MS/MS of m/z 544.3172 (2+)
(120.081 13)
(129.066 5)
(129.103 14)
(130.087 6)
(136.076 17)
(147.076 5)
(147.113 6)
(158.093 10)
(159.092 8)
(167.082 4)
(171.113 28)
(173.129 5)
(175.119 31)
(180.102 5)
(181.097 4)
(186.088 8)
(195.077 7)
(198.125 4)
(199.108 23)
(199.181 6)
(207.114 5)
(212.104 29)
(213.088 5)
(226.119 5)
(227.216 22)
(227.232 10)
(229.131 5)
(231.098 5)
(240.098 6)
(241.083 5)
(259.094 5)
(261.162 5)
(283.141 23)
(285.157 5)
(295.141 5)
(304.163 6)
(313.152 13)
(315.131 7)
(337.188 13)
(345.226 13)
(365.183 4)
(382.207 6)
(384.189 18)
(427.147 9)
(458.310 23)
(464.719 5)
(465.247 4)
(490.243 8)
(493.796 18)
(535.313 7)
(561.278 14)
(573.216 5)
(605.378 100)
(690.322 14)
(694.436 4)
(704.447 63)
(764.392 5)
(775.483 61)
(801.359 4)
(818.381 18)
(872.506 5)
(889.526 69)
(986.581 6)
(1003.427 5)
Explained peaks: [(120.081, "imm. F"), (158.093, "y1-NH3"), (171.113, "a2"), (175.119, "y1"), (181.097, "b2-H2O"), (186.088, "int. NA"), (199.108, "b2"), (212.104, "int. PN"), (229.131, "y2-NH3"), (261.162, "int. FI"), (283.141, "int. PNA"), (285.157, "a3"), (295.141, "b3-H2O"), (313.152, "b3"), (345.226, "y3"), (382.207, "int. PNAV"), (384.189, "b4"), (458.310, "y4"), (465.247, "b5-H2O"), (493.796, "y9++"), (535.313, "p-H2O++"), (605.378, "y5"), (704.447, "y6"), (775.483, "y7"), (872.506, "y8-NH3"), (889.526, "y8"), (986.581, "y9")]
Likeliest peptide: TPNAVFIVAR
P(correct): 99%
Chemical formula: C50H82N14O13; Monoisotopic mass: 1086.6186 Da; Mass error: +1.2 ppm; Matched intensity: 68%; Cleavages seen: 8 of 9; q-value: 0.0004; Residues whose order the peaks leave open: V8-A9

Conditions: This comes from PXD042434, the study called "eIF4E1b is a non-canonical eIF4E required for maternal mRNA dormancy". The sample was obtained from Danio rerio. The proteins were cleaved with trypsin. The data were collected using HCD fragmentation.